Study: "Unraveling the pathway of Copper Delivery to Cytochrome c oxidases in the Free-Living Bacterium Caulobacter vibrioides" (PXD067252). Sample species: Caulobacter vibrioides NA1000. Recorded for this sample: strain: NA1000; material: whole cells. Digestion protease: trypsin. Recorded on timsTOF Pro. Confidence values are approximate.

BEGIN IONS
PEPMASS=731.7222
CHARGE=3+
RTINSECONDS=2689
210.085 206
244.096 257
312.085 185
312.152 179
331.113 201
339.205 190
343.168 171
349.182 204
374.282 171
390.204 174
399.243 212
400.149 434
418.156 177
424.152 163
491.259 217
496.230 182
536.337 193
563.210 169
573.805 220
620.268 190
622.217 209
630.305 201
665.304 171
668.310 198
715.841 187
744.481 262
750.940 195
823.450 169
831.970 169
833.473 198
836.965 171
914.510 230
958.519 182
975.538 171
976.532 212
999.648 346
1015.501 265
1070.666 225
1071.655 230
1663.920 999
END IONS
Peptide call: DGASSIYGSDAVAGVVNIITKR, probability 0.90
Mods: none
Theoretical neutral mass: 2192.1437 Da
Bond coverage: 6 of 21
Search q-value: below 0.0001
Protein match: TonB-dependent outer membrane receptor (CCNA_01155, A0A0H3C8S1)
Residues: 161-182
Organism: Caulobacter vibrioides
Order taken from the database: D1-A3, Y7-V12, G14-V16, N17-R22
Peak annotations: 744.481 (y6) | 999.648 (y9) | 1070.666 (y10) | 831.970 (y16²⁺) | 975.538 (y19²⁺) | 244.096 (b3) | 418.156 (b5) | 823.450 (y16-NH3²⁺) | 400.149 (b5-H2O)